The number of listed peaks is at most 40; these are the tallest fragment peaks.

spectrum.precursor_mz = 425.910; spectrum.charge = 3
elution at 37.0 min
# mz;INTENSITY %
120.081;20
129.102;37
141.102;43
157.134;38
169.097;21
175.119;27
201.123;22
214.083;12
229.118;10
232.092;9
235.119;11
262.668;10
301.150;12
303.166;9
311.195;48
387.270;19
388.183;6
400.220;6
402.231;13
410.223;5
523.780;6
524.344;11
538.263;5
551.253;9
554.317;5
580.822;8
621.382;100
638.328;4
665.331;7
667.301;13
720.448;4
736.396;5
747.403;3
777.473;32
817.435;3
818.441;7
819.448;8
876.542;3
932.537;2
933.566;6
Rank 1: APSSGVGVPHVLR, 0.99
Modified residues: none
Elemental formula: C56H94N18O16
Monoisotopic mass: 1274.7095 Da
Explained intensity: 61%
Backbone bonds with an ion: 10 of 12
Protein: Protein Shroom2 (Shroom2, A2ALU4)
Species: Mus musculus
Fragment matches:
y1+	175.119
y3+	387.270
y4++	262.668
y5+	621.382
y5++	311.195
y6+	720.448
y7+	777.473
y8+	876.542
y9+	933.566
y11++	554.317
y12+++	402.231
b2+	169.097
b7-H2O+	538.263
a2+	141.102
internal-SSG-H2O	214.083
internal-SSG	232.092
internal-PH	235.119
internal-SGVG	301.150

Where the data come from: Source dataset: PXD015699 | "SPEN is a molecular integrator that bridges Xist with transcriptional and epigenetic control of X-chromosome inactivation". Organism: Mus musculus. Sample details: material: nuclear extract; extract: GFP-trap immunoprecipitate. Protein digestion was performed with trypsin. Instrument and fragmentation method: Q Exactive HF-X, HCD.